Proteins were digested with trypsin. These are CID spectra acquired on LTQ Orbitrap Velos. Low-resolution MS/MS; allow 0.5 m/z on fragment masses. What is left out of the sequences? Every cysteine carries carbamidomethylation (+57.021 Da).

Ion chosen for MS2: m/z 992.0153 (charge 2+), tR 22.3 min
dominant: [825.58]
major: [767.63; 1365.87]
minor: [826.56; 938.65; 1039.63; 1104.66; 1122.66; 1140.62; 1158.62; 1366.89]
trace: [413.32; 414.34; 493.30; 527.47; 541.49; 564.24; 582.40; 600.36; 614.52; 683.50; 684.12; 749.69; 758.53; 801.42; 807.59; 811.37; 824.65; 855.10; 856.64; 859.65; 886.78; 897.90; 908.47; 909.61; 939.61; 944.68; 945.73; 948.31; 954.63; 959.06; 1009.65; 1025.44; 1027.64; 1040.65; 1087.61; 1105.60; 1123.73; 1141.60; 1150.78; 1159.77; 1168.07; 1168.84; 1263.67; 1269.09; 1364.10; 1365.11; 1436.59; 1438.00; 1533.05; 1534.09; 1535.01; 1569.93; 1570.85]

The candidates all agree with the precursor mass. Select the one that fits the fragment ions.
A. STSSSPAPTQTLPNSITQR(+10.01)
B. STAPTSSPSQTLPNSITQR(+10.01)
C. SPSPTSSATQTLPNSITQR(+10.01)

A, sequence STSSSPAPTQTLPNSITQR(+10.01).

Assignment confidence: 99%
Ion assignments: y3 at 414.34 | y4 at 527.47 | y5 at 614.52 | y7 at 825.58 | y8 at 938.65 | y9 at 1039.63 | y12 at 1365.87 | y12^2 at 683.50 | y14 at 1534.09 | y14^2 at 767.63 | b10 at 944.68 | b12 at 1158.62 | b16 at 1569.93 | y7-18 at 807.59 | y10-17 at 1150.78 | b7-18 at 600.36 | b11-18 at 1027.64 | b12-18 at 1140.62 | y7+i at 826.56 | y8+i at 939.61 | b10+i at 945.73 | y9+i at 1040.65 | b12+i at 1159.77 | y12+i at 1366.89 | y14+i at 1535.01 | b16+i at 1570.85